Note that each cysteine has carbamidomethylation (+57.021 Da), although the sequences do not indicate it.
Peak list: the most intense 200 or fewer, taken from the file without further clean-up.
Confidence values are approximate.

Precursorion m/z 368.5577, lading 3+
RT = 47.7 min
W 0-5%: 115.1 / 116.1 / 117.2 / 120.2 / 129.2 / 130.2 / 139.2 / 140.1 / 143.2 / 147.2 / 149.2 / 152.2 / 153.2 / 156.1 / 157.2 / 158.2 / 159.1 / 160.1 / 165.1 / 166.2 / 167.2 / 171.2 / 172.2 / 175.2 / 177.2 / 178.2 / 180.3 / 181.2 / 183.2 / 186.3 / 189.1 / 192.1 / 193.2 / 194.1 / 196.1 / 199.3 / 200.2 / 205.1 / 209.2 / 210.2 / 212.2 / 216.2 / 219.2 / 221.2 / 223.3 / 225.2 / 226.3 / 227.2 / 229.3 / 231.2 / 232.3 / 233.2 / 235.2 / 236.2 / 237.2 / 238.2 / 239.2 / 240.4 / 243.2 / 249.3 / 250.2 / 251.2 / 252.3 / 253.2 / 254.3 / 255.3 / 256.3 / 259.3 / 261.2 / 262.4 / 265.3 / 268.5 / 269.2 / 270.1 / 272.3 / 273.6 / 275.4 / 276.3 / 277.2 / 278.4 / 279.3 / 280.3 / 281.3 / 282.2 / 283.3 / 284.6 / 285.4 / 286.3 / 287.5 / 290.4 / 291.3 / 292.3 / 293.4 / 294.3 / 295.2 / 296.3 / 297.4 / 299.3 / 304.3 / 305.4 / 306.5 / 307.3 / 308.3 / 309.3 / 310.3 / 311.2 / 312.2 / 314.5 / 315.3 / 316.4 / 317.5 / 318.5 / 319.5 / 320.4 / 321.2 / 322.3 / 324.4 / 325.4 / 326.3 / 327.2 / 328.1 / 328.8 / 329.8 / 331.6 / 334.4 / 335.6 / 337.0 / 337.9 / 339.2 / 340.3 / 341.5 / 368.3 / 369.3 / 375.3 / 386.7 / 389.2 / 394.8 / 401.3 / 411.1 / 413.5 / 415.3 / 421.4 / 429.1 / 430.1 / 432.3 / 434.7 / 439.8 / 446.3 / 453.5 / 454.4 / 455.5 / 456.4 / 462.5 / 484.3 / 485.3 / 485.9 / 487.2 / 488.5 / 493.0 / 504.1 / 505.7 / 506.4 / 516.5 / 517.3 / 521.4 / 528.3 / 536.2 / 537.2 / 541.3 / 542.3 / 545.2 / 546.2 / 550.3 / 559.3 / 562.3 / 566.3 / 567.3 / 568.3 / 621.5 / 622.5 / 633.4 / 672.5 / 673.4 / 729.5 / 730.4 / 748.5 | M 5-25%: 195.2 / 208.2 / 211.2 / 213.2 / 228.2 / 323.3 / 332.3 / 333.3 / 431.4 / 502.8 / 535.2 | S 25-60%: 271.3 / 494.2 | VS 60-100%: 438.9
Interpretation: VQFGLQVGKK, high
Matched intensity: 52%
Cleavages seen: 6 of 9
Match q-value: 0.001
Measured neutral mass: 1102.651 Da
Residues the ladder does not order: F3-G4, G8-K10
Marked peaks: 332.3 = y3 +GKK, 431.4 = y4 +V, 337.0 = y6(2+) +LQ, 438.9 = y8(2+) +FG, 502.8 = y9(2+) +Q, 228.2 = b2 +VQ, 545.2 = b5 +FGL, 271.3 = y5-18(2+), 211.2 = b2-17, 494.2 = y9-17(2+) or y9-18(2+), 432.3 = y4 iso1, 546.2 = b5 iso1

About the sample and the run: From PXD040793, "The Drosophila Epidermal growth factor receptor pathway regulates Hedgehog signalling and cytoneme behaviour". The sample derives from Drosophila melanogaster. Sample conditions: material: whole larvae; genotype: act-Gal4, Gal80ts > UAS-Ihog-RFP; treatment: RFP-Trap pull-down of Ihog-RFP; time: 18 h transgene expression; extract: RFP-Trap immunoprecipitate. The proteins had been digested by trypsin. Spectra were recorded on LTQ Orbitrap Velos using CID fragmentation. Low-resolution MS/MS; allow 0.5 m/z on fragment masses.